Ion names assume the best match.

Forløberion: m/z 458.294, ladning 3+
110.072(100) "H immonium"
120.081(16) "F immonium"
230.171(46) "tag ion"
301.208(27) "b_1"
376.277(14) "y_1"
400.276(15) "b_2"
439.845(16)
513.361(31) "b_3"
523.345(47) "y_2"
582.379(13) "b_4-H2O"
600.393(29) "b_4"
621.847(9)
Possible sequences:
* [TMT6plex]-AVLSHLFK[TMT6plex], probability 0.99
Elemental formula: C60[13C]8H111N13[15N]2O14 | Theoretical neutral mass: 1371.8644 Da | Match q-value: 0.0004 | Protein match: Glutathione S-transferase, alpha tandem duplicate 1 isoform X1 (gsta.1, A0AC58H0S2) | Order taken from the database: H5-L6

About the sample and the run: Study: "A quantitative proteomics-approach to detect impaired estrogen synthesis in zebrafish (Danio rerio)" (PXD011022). The analysed material came from Danio rerio. Tissue homogenized in urea/thiourea/CHAPS/TEAB; TCEP reduction, iodoacetamide alkylation, overnight trypsin digestion; TMT-6plex labelling and pooling; nanoLC gradient 5–95% acetonitrile, data-dependent acquisition on Q Exactive. Enzyme used for proteolysis: trypsin. Spectrometer: Q Exactive.